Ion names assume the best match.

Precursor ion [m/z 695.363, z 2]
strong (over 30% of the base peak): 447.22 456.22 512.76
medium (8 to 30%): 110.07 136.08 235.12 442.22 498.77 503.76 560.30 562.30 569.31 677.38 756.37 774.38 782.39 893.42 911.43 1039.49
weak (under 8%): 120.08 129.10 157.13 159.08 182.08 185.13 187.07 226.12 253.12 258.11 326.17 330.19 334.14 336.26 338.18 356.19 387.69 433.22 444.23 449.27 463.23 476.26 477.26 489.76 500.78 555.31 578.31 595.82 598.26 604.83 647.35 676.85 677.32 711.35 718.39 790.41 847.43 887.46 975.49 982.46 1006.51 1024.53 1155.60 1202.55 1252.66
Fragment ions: [(110.07, "immonium H"), (136.08, "immonium Y"), (157.13, "internal IA-CO"), (182.08, "y1"), (185.13, "internal IA"), (235.12, "b2"), (253.12, "y2"), (326.17, "internal PLD"), (330.19, "b3-H2O"), (387.69, "b7²⁺"), (447.22, "b8-H2O²⁺"), (456.22, "b8²⁺"), (463.23, "b4"), (503.76, "b9-H2O²⁺"), (512.76, "b9²⁺"), (560.30, "b10-H2O²⁺"), (562.30, "b5"), (569.31, "b10²⁺"), (595.82, "b11-H2O²⁺"), (604.83, "b11²⁺"), (647.35, "internal PDHIIA"), (756.37, "b7-H2O"), (774.38, "b7"), (893.42, "b8-H2O"), (911.43, "b8"), (1006.51, "b9-H2O"), (1024.53, "b9"), (1155.60, "y10"), (1252.66, "y11")]
Sequence: HPLDVPDHIIAY
Confidence: confident
Modified residues: none | Molecular formula: C65H96N16O18 | Calculated monoisotopic mass: 1388.7089 Da | Explained intensity: 67% | Cleavages seen: 9 of 11 | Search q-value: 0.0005 | Source protein: Sickle tail protein homolog (KIAA1217, Q5T5P2) | Order not fixed by the main ion series: L3-D4, P6-D7

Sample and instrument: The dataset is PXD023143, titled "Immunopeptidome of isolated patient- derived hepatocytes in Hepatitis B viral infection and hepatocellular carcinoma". Source organism: Homo sapiens. The sample: extract: HLA-I bound peptides (immunoprecipitation). Note that the peptides were measured with no protease digestion. Fragmentation: HCD; instrument: Orbitrap Fusion Lumos.